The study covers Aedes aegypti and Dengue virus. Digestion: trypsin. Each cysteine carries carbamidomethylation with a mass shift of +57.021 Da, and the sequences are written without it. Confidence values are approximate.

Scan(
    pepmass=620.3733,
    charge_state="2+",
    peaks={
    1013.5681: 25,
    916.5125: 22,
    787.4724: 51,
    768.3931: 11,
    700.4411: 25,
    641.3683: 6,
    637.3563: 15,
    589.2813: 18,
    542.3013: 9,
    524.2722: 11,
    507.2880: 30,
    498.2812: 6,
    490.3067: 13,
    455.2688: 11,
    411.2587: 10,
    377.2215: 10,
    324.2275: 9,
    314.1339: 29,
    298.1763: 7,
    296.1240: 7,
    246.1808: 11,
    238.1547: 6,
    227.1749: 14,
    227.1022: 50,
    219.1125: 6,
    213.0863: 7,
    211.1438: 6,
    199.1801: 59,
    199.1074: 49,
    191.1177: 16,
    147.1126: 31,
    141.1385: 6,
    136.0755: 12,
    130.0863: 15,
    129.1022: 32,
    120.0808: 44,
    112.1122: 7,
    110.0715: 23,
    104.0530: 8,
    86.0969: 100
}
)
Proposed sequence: LLPESPILMVK
Est. probability: 0.99
Mods: none; Elemental formula: C58H102N12O15S; Precursor error: +1.0 ppm; Matched intensity: 79%; Cleavage: one end was not made by the enzyme
Peak annotations: 147.11 = y1; 246.18 = y2; 377.22 = y3; 490.31 = y4; 700.44 = y6; 787.47 = y7; 916.51 = y8; 1013.57 = y9; 507.29 = y9²⁺; 227.17 = b2; 324.23 = b3; 637.36 = b6; 129.10 = y1-H2O; 130.09 = y1-NH3; 498.28 = y9-H2O²⁺; 199.18 = a2; 199.11 = internal-PE-CO; 211.14 = internal-LP; 227.10 = internal-PE; 296.12 = internal-PES-H2O; 298.18 = internal-SPI; 314.13 = internal-PES; 411.26 = internal-SPIL; 455.27 = internal-PILM; 524.27 = internal-PESPI; 86.10 = imm. L/I; 104.05 = imm. M